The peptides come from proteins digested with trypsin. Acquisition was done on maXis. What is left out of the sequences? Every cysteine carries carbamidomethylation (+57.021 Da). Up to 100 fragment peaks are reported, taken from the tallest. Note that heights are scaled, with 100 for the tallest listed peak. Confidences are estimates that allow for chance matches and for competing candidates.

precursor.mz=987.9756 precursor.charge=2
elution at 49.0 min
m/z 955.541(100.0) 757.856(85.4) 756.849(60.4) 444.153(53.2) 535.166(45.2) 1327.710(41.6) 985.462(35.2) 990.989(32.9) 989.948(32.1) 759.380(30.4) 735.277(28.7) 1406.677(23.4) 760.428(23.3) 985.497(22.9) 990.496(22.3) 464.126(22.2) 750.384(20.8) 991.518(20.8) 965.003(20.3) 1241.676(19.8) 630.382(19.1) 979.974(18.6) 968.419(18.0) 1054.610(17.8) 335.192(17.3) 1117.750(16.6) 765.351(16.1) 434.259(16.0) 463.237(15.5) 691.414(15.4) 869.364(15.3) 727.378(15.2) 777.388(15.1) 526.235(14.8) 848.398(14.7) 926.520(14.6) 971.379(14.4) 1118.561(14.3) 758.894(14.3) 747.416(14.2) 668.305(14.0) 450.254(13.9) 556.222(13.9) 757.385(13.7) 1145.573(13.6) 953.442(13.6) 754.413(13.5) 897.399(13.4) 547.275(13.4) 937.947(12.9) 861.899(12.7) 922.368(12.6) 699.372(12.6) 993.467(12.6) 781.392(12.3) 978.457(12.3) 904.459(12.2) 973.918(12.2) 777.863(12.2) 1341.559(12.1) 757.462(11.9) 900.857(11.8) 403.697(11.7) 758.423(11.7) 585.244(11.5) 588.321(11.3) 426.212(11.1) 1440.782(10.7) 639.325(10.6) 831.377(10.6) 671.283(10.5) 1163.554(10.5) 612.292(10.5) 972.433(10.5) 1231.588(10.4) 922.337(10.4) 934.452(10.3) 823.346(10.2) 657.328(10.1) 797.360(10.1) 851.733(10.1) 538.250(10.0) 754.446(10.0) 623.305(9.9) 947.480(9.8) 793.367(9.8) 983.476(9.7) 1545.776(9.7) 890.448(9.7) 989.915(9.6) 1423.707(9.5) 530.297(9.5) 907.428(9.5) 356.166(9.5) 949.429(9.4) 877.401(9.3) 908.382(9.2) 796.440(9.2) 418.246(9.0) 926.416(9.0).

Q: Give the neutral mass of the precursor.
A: The neutral mass is 1973.937 Da, from (m/z − 1.00728) × 2.

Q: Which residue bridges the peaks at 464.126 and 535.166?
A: A difference of 71.040 is observed; it matches alanine (A), residue mass 71.037.

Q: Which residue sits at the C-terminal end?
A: Residue: lysine (K).

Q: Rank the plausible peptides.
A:
- (+42.01)-M(+15.99)NCAISGEVPVEPVVSTK, probability 0.99

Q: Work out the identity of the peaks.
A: 335.192 = y3, 434.259 = y4, 464.126 = b3, 535.166 = b4, 630.382 = y6, 671.283 = b6-CH4SO, 735.277 = b6, 747.416 = y15-H2O^2, 955.541 = y9, 1054.610 = y10, 1327.710 = y13, 1440.782 = y14

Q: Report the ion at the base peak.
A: The peak at m/z 955.541 is assigned to y9, which represents the last 9 residues (PVEPVVSTK), charge 1+.